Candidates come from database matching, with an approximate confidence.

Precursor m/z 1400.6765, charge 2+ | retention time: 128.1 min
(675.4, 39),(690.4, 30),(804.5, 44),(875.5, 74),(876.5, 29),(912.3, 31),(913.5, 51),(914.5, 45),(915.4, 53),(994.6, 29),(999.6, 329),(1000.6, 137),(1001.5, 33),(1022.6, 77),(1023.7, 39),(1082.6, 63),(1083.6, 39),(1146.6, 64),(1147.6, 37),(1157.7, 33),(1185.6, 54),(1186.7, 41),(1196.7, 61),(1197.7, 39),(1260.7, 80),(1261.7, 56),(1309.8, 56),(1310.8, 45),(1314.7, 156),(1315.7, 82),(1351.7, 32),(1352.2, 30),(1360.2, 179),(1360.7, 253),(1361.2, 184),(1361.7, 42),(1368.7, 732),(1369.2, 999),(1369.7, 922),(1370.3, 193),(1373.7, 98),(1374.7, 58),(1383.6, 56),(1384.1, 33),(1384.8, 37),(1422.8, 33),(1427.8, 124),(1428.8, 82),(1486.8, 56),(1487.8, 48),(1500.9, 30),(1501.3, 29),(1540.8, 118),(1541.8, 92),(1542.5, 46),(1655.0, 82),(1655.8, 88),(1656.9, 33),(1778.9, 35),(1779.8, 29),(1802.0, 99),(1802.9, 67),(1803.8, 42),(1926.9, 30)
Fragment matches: 675.4 y5, 999.6 y8 +PNL, 1146.6 y9 +M[Oxidation], 1260.7 y10 +N, 1373.7 y11 +L, 1486.8 y12 +I, 1778.9 y14 +YE, 690.4 b3 +[iTRAQ8plex]-EQQ, 804.5 b4 +N, 875.5 b5 +A, 1022.6 b6 +F, 1185.6 b7 +Y, 1314.7 b8 +E, 1427.8 b9 +I, 1540.8 b10 +L, 1655.0 b11 +N, 1802.0 b12 +M[Oxidation], 994.6 a6, 1157.7 a7, 876.5 b5 iso1, 1000.6 y8 iso1, 1023.7 b6 iso1, 1147.6 y9 iso1, 1186.7 b7 iso1, 1261.7 y10 iso1, 1315.7 b8 iso1, 1374.7 y11 iso1, 1428.8 b9 iso1, 1487.8 y12 iso1, 1541.8 b10 iso1, 1655.8 b11 iso1, 1779.8 y14 iso1, 1802.9 b12 iso1
ID: [iTRAQ8plex]-EQQNAFYEILNM[Oxidation]PNLNEEQR
Estimated confidence: 99%
Formula: C113[13C]7H186N33[15N]O41S; Bonds covered: 11 of 19; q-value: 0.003; Protein: Immunoglobulin G-binding protein A (spa, P38507); Residues: 161-180; Observed mass: 2799.338 Da; Order not shown by the fragments: E1-Q3, P13-L15, N16-R20

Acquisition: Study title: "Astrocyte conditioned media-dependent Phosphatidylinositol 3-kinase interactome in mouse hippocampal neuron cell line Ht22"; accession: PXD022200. The sample was obtained from Mus musculus. Proteolytic enzyme: trypsin. Data were collected with CID fragmentation on Orbitrap Fusion. Fragment masses are of low resolution, good to about 0.5 m/z.